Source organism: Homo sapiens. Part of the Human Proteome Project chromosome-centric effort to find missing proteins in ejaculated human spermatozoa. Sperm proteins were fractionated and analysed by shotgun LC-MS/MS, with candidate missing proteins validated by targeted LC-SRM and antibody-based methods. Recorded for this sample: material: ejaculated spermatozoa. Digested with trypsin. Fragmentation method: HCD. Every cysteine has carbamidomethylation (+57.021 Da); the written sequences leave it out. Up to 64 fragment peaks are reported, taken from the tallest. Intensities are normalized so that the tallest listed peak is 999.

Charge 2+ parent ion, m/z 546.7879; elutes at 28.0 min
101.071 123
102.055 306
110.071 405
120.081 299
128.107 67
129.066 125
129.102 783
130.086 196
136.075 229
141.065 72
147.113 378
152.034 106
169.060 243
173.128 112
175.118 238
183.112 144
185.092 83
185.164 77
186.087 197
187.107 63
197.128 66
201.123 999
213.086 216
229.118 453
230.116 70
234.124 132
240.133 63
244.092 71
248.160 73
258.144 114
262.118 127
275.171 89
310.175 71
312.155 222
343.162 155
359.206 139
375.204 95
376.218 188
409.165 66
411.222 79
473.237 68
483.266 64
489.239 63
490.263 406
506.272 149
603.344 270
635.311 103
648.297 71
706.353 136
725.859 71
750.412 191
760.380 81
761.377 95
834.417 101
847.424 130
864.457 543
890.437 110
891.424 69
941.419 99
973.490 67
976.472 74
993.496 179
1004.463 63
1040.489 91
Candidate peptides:
1) VENFINTQK	almost certain
Chemical formula: C48H77N13O16
Precursor error: +0.1 ppm
Matched intensity: 58%
Bond coverage: 8 of 8
Source protein: Protein FAM81B (FAM81B, Q96LP2)
Residues: 361-369
Taxon: Homo sapiens
Precursor neutral mass: 1091.561 Da
Residues the ladder does not order: none
Interpreted peaks:
201.123 → a_2
129.102 → y_1-H2O
864.457 → y_7
229.118 → b_2
490.263 → y_4
147.113 → y_1
102.055 → immonium E
120.081 → immonium F
603.344 → y_5
130.086 → y_1-NH3
750.412 → y_6
376.218 → y_3
993.496 → y_8
343.162 → b_3
234.124 → int(NF-CO)
847.424 → y_7-NH3
262.118 → int(NF)
101.071 → immonium Q
258.144 → y_2-NH3
375.204 → int(NFI)
275.171 → y_2
976.472 → y_8-NH3
244.092 → int(EN)
473.237 → y_4-NH3